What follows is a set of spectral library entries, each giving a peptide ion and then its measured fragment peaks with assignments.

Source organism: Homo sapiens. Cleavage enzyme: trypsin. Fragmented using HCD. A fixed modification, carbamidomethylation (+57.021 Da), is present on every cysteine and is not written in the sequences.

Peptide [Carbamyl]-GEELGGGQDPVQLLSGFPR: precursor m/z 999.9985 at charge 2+
1641.906 <4>
1640.877 <7> = y16
1527.793 <44> = y15
1510.793 <5>
1470.771 <21> = y14
1413.753 <12> = y13
1356.726 <8> = y12
1228.669 <27> = y11
1113.643 <100> = y10
1113.540 <3>
1096.635 <4>
1016.605 <4>
917.522 <26> = y8
900.505 <4>
852.430 <4>
789.463 <22> = y7
676.379 <34> = y6
611.284 <5>
563.294 <51> = y5
551.358 <4> = internal PVQLL
529.226 <8> = b5
528.241 <10>
518.228 <5>
511.218 <3> = b5-H2O
506.203 <5>
476.262 <27> = y4
472.204 <24> = b4
438.272 <8> = internal PVQL
429.199 <4> = internal EELG
426.198 <8>
419.240 <7> = y3
415.156 <12>
413.216 <8>
411.191 <4>
408.189 <4>
398.131 <3>
390.204 <4>
359.120 <84> = b3
358.137 <5> = internal GGQD
341.110 <8> = b3-H2O
331.124 <7> = a3
325.187 <13> = internal PVQ
324.084 <4>
316.114 <20>
301.116 <3> = internal GQD
300.131 <4> = internal GGGQ
298.104 <6>
284.089 <4>
272.172 <66> = y2
259.093 <11> = internal EE
255.146 <11> = y2-NH3
244.093 <3> = internal QD
243.134 <4> = internal EL
241.082 <5> = internal EE-H2O
230.077 <31> = b2
228.134 <4> = internal VQ
197.129 <5> = internal PV
189.099 <3>
187.072 <16>
186.087 <4> = internal GQ
175.119 <11> = y1
169.134 <4> = internal PV-CO
136.076 <4>
129.102 <5>
Probability: 99%

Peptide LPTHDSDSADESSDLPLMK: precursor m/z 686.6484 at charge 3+
1231.555 <12>
1168.464 <11> = b11
1134.524 <8> = y10
1116.531 <10> = y10-H2O
1039.434 <35> = b10
1019.497 <9> = y9
997.532 <24>
979.493 <15>
944.452 <9>
926.339 <12>
924.404 <16> = b9
896.411 <9> = a9
890.464 <31> = y8
864.459 <9>
853.367 <14> = b8
835.356 <14> = b8-H2O
811.318 <12>
807.394 <10>
803.433 <33> = y7
766.330 <15> = b7
764.362 <10>
745.388 <13>
743.382 <8>
740.287 <14>
716.399 <22> = y6
694.314 <8>
653.249 <11> = internal PTHDSD
601.375 <22> = y5
579.287 <9>
571.317 <8>
564.277 <12> = b5
554.296 <36>
553.795 <11>
520.219 <12> = b10++
499.269 <18>
488.290 <100> = y4
451.193 <10> = internal PTHD
441.197 <8>
428.215 <8>
418.183 <7> = b8-H2O++
357.178 <17>
342.185 <10> = internal PLM
290.099 <10> = internal SDS
278.153 <31> = y2
272.088 <9> = internal SDS-H2O
262.119 <12>
246.182 <8>
245.077 <20> = internal DE
244.166 <9>
227.104 <8>
217.082 <11> = internal ES
211.144 <24> = b2
201.124 <9>
199.108 <9> = internal PT
199.072 <9> = internal ES-H2O
183.149 <19> = a2
175.119 <15>
173.128 <20>
159.092 <9>
147.113 <27> = y1
130.086 <17> = y1-NH3
129.102 <64> = y1-H2O
120.080 <19>
110.071 <10> = imm(H)
Probability: 99%

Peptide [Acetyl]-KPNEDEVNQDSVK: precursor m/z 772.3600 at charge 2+
1373.615 <50> = y12
1356.602 <4> = y12-NH3
1298.556 <5> = b11
1287.533 <4>
1280.547 <10> = b11-H2O
1276.562 <52> = y11
1259.536 <9> = y11-NH3
1211.521 <9> = b10
1162.522 <36> = y10
1145.514 <4>
1144.494 <4>
1041.423 <10>
1033.478 <53> = y9
1015.457 <5> = y9-H2O
968.427 <12> = b8
918.454 <31> = y8
900.448 <4> = y8-H2O
854.389 <23> = b7
789.415 <25> = y7
766.354 <8>
765.690 <14>
763.851 <63> = p-NH3++
763.357 <24> = p-H2O++
759.711 <12>
759.373 <15>
759.032 <4>
756.318 <5>
755.325 <28> = b6
752.039 <15>
751.714 <15>
751.381 <22>
746.022 <4>
744.392 <4>
690.341 <60> = y6
687.311 <100> = y12++
684.284 <4> = internal PNEDEV
678.800 <14> = y12-NH3++
678.300 <9> = y12-H2O++
673.319 <5> = y6-NH3
626.274 <17> = b5
576.296 <15> = y5
567.202 <4>
511.250 <32> = b4
488.163 <4> = internal NEDE
483.254 <5> = a4
456.172 <12> = internal PNED
448.241 <26> = y4
382.207 <23> = b3
365.182 <5> = b3-NH3
341.144 <12> = internal PNE
333.212 <35> = y3
268.165 <54> = b2
267.180 <19>
251.138 <4> = b2-NH3
246.180 <15> = y2
244.092 <12> = internal NE
240.170 <37> = a2
212.103 <13> = internal PN
209.128 <5>
147.113 <35> = y1
143.118 <17> = a1
130.086 <14> = y1-NH3
129.102 <16> = y1-H2O
126.091 <87>
Probability: 99%

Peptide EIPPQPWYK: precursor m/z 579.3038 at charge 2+
990.563 <7>
960.469 <19>
915.474 <47> = y7
859.459 <5>
818.421 <41> = y6
787.380 <6>
769.367 <11> = internal PPQPWY
760.353 <8>
741.378 <6>
733.425 <6>
721.366 <5> = y5
704.344 <6> = y5-NH3
612.257 <5>
606.304 <9> = internal PPQPW
597.290 <6>
593.310 <46> = y4
506.300 <6>
505.263 <5>
458.241 <100> = y7++
447.203 <6> = internal PWY
434.225 <6>
409.714 <24> = y6++
350.172 <9>
326.173 <4>
323.172 <17> = internal PPQ
310.177 <12> = y2
288.204 <10>
284.140 <8> = internal PW
274.188 <12>
272.174 <5>
245.129 <6>
243.134 <10> = b2
242.150 <4>
226.119 <14> = internal PQ
225.124 <4> = b2-H2O
215.140 <68> = a2
201.124 <14>
200.140 <5>
197.129 <20>
195.113 <4> = internal PP
186.124 <12>
185.165 <5>
183.113 <6>
175.119 <18>
173.129 <35>
171.113 <10>
170.118 <4>
169.098 <5>
159.092 <8> = imm(W)
157.134 <6>
155.118 <5>
147.113 <29> = y1
143.118 <10>
141.103 <9>
136.076 <33> = imm(Y)
130.087 <18> = y1-NH3
129.103 <41> = y1-H2O
129.066 <11>
127.087 <4>
120.081 <30>
115.087 <6>
110.072 <16>
102.056 <8> = a1
101.072 <10> = imm(Q)
Probability: 99%